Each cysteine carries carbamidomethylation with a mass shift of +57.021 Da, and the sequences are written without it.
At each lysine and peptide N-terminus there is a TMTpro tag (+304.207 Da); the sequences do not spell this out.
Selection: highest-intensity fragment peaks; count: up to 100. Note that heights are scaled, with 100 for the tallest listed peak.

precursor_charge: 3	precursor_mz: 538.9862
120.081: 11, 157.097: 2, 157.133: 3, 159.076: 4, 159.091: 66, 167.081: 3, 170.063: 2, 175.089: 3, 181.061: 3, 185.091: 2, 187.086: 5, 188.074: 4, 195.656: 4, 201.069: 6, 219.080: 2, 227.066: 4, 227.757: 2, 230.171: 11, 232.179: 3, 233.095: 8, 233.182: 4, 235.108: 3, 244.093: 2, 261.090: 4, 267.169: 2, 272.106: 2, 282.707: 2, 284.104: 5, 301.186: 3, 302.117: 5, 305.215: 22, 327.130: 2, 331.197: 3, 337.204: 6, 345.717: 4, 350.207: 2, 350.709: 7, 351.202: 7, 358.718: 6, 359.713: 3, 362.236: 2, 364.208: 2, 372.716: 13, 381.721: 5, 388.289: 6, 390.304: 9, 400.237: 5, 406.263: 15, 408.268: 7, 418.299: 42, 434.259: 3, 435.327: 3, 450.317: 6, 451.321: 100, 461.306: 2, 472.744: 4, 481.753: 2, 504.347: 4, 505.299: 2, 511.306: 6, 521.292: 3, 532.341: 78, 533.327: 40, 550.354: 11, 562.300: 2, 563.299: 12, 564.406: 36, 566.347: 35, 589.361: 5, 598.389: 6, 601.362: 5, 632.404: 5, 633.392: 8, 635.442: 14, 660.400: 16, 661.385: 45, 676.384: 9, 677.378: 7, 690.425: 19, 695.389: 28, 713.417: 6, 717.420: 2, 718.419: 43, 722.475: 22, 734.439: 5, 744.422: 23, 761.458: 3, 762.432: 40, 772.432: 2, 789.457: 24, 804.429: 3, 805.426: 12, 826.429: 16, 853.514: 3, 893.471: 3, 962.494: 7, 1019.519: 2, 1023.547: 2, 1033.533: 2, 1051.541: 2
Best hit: LDQTMSALK, firm
Modified residues: only the fixed ones | Formula: C58[13C]14H125N13[15N]4O21S | Measured neutral mass: 1613.937 Da
Labelled peaks:
mz,ion
282.707,y2++
305.215,whole tag
390.304,a1
418.299,b1
451.321,y1
533.327,b2
564.406,y2
633.392,a3
635.442,y3
661.385,b3
722.475,y4
734.439,a4
744.422,b4-H2O
762.432,b4
853.514,y5
893.471,b5
962.494,b6-H2O
1023.547,a7
1033.533,b7-H2O
1051.541,b7
Probable second peptide in the scan: EELEVDFK, 3+, precursor 539.64. Ions: b2 563.299, y2 598.389, b3 676.384, y3 713.417, b4 805.426, b6 1019.519

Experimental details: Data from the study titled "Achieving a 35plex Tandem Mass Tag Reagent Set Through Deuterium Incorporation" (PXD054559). Biological source: Homo sapiens. Experimental condition: material: cells. The digesting enzyme was trypsin. Precursors were fragmented using HCD.